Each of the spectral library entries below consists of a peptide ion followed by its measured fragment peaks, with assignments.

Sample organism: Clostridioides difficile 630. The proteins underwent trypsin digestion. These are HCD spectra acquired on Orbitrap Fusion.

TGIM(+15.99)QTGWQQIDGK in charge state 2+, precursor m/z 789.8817
147.113   9 [y1]
151.285   4
159.076   5 [b2]
159.090   6 [immonium W]
165.070   9
171.112   5 [internal GI]
173.424   11
173.443   100
180.102   5
186.121   7
204.134   33 [y2]
212.103   6
272.160   20 [b3]
276.101   19 [internal M(+15.99)Q]
319.162   31 [y3]
401.185   6 [b4-H2O]
419.194   11 [b4]
432.246   20 [y4]
436.221   6
543.280   7 [y5-NH3]
560.304   8 [y5]
598.013   5
616.244   9
632.319   6
671.329   8 [y6-NH3]
688.359   10 [y6]
711.291   5
712.302   6
757.875   7
767.351   7
874.442   9 [y7]
931.459   35 [y8]
997.562   5
1032.522   25
1143.539   16 [y10-NH3]
1160.571   9 [y10]
Est. probability: 0.99

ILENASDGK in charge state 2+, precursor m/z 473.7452
147.112   8 [y1]
149.406   9
149.416   7
149.426   10
149.436   11
149.447   34
149.458   63
149.471   100
149.482   44
149.492   10
149.503   15
168.998   6
173.434   73
173.454   10
175.118   9
186.125   8 [y2-H2O]
187.108   6 [y2-NH3]
199.180   43 [a2]
204.134   17 [y2]
210.732   6
227.175   11 [b2]
258.142   8
291.440   7
297.118   7
319.161   11 [y3]
406.192   11 [y4]
440.653   10
448.917   7
449.166   14
457.678   13
466.197   9
477.230   12 [y5]
566.539   8
571.876   8
585.250   7
591.272   16 [y6]
702.304   10 [y7-H2O]
720.317   26 [y7]
833.398   17 [y8]
Est. probability: 0.99

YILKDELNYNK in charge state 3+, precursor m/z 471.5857
147.044   8
147.112   16 [y1]
149.403   9
149.424   8
149.434   9
149.444   24
149.455   45
149.468   100
149.480   43
149.490   17
149.501   12
149.511   11
149.522   7
173.435   68
190.896   6
199.180   12
209.092   6
226.118   15
242.187   13
245.075   6
249.159   71 [a2]
250.874   6
261.155   23 [y2]
270.484   6
277.154   10 [b2]
278.112   14
338.182   9
361.164   8
399.054   6
424.220   21 [y3]
458.259   10
512.256   17 [y8++]
538.262   16 [y4]
568.799   8 [y9++]
780.385   14 [y6]
878.385   9 [y7-NH3]
895.420   34 [y7]
1024.502   8
1058.329   8
Est. probability: 0.99

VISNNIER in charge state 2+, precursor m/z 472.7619
158.092   1 [y1-NH3]
159.112   1
166.061   1
173.436   8
175.119   14 [y1]
185.145   2
185.165   49 [a2]
199.181   1
200.140   1
201.123   1 [internal IS]
202.082   8 [internal SN]
213.160   10 [b2]
226.119   1
229.094   2 [internal NN]
247.108   8
251.150   2
275.125   1
287.135   3 [y2-NH3]
293.676   1
299.098   1
304.161   3 [y2]
316.125   7 [internal SNN]
333.851   1
349.654   1
359.202   2
367.163   1
384.185   1
385.209   1
386.706   3
400.218   1 [y3-NH3]
401.216   3
412.185   1
417.247   3 [y3]
429.209   4 [internal ISNN]
432.257   2
436.236   1
479.756   3
491.283   1
493.235   1
497.239   1
514.263   3 [y4-NH3]
531.286   5 [y4]
558.251   1
569.318   1
572.323   1
590.350   2
611.276   1
628.302   2 [y5-NH3]
645.329   7 [y5]
656.293   1
698.307   1
702.351   2
714.350   3 [y6-H2O]
715.339   6 [y6-NH3]
732.364   100 [y6]
742.341   2
743.337   2
755.370   1
786.402   1
807.262   1
827.440   1 [y7-H2O]
828.431   1
845.445   12 [y7]
Est. probability: 0.99